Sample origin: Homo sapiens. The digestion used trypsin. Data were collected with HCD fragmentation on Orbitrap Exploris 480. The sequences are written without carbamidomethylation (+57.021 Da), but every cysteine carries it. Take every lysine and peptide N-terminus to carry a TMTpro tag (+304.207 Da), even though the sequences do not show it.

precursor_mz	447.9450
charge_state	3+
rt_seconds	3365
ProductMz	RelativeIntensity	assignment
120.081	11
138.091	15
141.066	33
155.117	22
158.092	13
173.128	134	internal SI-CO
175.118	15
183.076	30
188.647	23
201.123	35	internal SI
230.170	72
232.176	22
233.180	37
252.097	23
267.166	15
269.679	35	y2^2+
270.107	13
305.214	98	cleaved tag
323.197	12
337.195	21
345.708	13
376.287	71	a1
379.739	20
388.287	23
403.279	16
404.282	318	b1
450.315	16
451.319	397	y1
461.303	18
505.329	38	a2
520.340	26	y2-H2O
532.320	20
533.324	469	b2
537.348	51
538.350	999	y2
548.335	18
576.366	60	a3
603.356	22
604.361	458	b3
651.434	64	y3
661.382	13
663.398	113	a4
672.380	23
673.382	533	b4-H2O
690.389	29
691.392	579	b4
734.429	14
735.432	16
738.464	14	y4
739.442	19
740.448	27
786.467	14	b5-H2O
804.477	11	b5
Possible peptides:
1) VEASISK, 0.99
Mods: only the fixed ones | Formula: C47[13C]14H106N10[15N]4O18 | Calculated mass: 1340.8161 Da | Neutral mass: 1340.813 Da | Residues the ladder does not order: none